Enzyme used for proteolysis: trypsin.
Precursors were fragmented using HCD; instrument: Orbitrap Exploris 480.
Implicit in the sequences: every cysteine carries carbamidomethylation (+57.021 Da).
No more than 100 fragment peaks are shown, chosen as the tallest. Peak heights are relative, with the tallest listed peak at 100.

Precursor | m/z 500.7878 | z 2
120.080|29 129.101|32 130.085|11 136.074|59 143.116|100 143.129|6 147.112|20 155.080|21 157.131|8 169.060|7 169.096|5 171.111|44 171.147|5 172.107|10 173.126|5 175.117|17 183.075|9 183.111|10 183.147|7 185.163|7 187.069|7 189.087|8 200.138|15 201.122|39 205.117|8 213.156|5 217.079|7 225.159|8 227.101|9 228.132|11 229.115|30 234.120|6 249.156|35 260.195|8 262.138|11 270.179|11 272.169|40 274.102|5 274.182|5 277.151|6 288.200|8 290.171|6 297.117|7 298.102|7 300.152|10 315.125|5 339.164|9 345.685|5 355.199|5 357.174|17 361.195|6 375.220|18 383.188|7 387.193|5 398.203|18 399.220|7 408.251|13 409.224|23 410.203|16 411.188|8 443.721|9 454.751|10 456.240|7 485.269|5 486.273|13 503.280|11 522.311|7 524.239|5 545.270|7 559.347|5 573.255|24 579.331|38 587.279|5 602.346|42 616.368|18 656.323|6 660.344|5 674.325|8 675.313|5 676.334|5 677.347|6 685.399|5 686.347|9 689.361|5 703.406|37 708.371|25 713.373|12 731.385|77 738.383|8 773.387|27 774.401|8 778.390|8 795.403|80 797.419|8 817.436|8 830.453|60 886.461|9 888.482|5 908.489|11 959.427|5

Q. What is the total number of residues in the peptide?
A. Length: 9 residues.

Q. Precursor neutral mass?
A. That works out to 999.561 Da: (m/z − 1.00728) × 2.

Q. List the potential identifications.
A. GLVEVQLDK
How sure: 99%

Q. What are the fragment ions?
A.
- y1, 147.112
- y2, 262.138
- y3, 375.220
- y4, 503.280
- y5, 602.346
- y6, 731.385
- y7, 830.453
- b2, 171.111
- b3, 270.179
- b4, 399.220
- y1-H2O, 129.101
- y1-NH3, 130.085
- y4-H2O, 485.269
- y6-H2O, 713.373
- a2, 143.116
- EVQ-H2O internal, 339.164
- EVQ internal, 357.174
- VEVQ internal, 456.240
Probably co-isolated: QADLYISEGLHPR (3+), giving y1 175.117, y2 272.169, b3 315.125, y3 409.224, y4 522.311, y5 579.331, y6 708.371, y7 795.403, y8 908.489